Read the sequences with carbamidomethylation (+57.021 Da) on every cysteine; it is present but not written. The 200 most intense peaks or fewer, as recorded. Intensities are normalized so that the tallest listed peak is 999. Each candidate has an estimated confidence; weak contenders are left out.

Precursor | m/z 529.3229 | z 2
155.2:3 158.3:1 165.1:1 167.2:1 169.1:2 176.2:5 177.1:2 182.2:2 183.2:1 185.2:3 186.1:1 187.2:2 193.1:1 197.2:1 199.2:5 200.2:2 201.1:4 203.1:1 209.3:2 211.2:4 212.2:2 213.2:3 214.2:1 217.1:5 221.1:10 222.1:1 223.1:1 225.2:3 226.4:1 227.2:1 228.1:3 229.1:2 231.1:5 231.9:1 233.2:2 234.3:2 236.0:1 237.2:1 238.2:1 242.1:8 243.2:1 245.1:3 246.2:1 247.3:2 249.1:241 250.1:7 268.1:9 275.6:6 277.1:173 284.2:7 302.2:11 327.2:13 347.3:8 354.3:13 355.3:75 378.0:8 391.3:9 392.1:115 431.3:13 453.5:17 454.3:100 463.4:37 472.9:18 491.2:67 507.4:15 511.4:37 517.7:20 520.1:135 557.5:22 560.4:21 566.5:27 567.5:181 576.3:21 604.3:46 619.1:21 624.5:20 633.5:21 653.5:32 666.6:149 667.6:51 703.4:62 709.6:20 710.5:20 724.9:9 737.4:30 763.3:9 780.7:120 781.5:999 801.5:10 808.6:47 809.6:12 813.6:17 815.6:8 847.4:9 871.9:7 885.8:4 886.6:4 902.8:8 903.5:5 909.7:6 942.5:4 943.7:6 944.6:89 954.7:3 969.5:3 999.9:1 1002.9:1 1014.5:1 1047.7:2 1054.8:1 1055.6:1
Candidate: LYDVIVSLK[Label:13C(6)15N(2)]
Match probability: 99%
Modified residues: a heavy SILAC label on K9
Monoisotopic mass: 1056.6310 Da
Precursor mass error: +0.2 ppm
Backbone bonds with an ion: 6 of 8
Protein match: 4-hydroxy-tetrahydrodipicolinate reductase (dapB, A6QGU7)
Protein positions: 150-158
Protein's organism: Staphylococcus aureus
Order not fixed by the main ion series: S7-K9
Identified fragments: 249.1: a2, 277.1: b2, 355.3: y3, 392.1: b3, 454.3: y4, 491.2: b4, 520.1: parent-H2O++, 567.5: y5, 576.3: a5, 604.3: b5, 666.6: y6, 667.6: y6 isotope, 703.4: b6, 781.5: y7, 944.6: y8

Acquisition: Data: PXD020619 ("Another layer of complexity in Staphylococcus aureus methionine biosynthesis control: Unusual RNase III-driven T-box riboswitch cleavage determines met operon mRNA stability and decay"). The biological source of the sample is Staphylococcus aureus subsp. aureus str. Newman. Experimental condition: strain: Newman; material: cells; medium: chemically defined medium without methionine; treatment: methionine addition after methionine deprivation; dose: 10 mM methionine. The protein sample was treated with trypsin for digestion. Low-resolution MS/MS; allow 0.5 m/z on fragment masses.